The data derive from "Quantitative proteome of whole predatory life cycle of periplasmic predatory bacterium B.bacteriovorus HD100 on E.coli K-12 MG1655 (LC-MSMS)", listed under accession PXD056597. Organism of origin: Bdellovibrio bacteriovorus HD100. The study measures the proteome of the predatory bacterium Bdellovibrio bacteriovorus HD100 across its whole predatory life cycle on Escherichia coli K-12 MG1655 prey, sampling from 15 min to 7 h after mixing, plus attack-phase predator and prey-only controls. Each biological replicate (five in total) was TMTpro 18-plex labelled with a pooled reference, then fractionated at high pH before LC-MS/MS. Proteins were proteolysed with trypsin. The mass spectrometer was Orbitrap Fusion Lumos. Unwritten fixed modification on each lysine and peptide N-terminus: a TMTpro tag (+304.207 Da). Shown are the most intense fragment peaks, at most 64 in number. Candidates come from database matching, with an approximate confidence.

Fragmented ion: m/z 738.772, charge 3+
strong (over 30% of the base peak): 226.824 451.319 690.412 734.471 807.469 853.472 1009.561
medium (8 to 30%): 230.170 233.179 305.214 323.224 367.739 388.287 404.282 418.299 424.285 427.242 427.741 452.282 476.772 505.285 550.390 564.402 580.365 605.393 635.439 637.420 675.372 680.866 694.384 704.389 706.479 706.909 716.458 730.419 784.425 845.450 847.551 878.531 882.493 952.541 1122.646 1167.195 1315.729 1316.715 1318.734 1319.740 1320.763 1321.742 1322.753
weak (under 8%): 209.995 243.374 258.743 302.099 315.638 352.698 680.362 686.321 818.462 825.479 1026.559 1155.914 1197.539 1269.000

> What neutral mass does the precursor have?
The neutral mass is 2213.294 Da, from (m/z − 1.00728) × 3.

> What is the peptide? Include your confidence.
* ITGGGYVGIGTSLPSVK | 99%

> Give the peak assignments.
ion	m/z
y1	451.32
y2	550.39
y3	637.42
y4	734.47
y4++	367.74
y5	847.55
y5++	424.29
b1	418.30
b5	690.41
b6	853.47
b7	952.54
b8	1009.56
b9	1122.65
y4-H2O	716.46
a6	825.48
tag ion	305.21

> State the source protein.
Cell wall surface anchor family protein (Bd3266, Q6MIA1), residues 1216 to 1232.

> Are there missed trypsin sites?
Count: 0.

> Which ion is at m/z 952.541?
Peak at m/z 952.541, assigned b7: the first 7 residues (ITGGGYV), charge 1+.